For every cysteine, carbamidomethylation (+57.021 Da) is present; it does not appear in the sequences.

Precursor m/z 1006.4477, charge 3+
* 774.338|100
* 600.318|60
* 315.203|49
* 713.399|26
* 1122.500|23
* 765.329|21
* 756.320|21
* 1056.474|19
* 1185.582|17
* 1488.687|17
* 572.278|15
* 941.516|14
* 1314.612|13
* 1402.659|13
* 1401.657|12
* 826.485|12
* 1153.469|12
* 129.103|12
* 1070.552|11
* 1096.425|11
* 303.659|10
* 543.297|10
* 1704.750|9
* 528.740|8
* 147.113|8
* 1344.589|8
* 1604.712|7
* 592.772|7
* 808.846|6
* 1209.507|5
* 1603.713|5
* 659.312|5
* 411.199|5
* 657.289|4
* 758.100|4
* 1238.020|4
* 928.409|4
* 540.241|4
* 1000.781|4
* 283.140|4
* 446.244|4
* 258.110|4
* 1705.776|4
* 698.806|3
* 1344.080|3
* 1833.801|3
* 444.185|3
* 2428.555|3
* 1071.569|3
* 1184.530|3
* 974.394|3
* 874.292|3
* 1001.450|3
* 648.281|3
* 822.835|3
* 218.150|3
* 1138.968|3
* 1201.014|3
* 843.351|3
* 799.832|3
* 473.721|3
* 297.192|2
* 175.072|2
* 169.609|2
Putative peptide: SDKGRDDPGQQETDSSEDEDIIGPMPAK (0.99)
Mods: none; Elemental formula: C121H193N35O53S; Calculated monoisotopic mass: 3016.3204 Da; Bond coverage: 22 of 27; Observed mass: 3016.321 Da; Order not fixed by the main ion series: S1-K3, G4-D6, P8-G9
Assigned peaks: y1-H2O 129.103 | y1 147.113 | a2 175.072 | y2 218.150 | int. QE 258.110 | int. PGQ 283.140 | y3-H2O 297.192 | y3 315.203 | int. PGQQ 411.199 | int. GRDD 444.185 | y4 446.244 | b10²⁺ 528.740 | int. PGQQE 540.241 | y5 543.297 | b11²⁺ 592.772 | y6 600.318 | b12-H2O²⁺ 648.281 | b12²⁺ 657.289 | b6 659.312 | b13-H2O²⁺ 698.806 | y7 713.399 | b7-H2O 756.320 | b14²⁺ 765.329 | b7 774.338 | b15-H2O²⁺ 799.832 | b15²⁺ 808.846 | y8 826.485 | b16-H2O²⁺ 843.351 | b9 928.409 | y9 941.516 | b18²⁺ 974.394 | parent-NH3³⁺ 1000.781 | b10 1056.474 | y10 1070.552 | b20²⁺ 1096.425 | y21²⁺ 1122.500 | b11 1184.530 | y11 1185.582 | b22-NH3²⁺ 1201.014 | b22²⁺ 1209.507 | b23²⁺ 1238.020 | y12 1314.612 | y25²⁺ 1344.080 | y25²⁺+i 1344.589 | y13 1401.657 | y13+i 1402.659 | y14 1488.687 | y15 1603.713 | y15+i 1604.712 | y16 1704.750 | y17 1833.801

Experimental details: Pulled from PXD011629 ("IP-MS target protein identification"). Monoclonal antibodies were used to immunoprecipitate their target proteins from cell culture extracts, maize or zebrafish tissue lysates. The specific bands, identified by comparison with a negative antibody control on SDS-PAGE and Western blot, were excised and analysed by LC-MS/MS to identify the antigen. Recorded for this sample: material: SDS-PAGE gel band of immunoprecipitate; treatment: immunoprecipitation with monoclonal antibody; extract: antibody pull-down, in-gel digest. Proteins were proteolysed with trypsin. MS/MS fragmentation: HCD.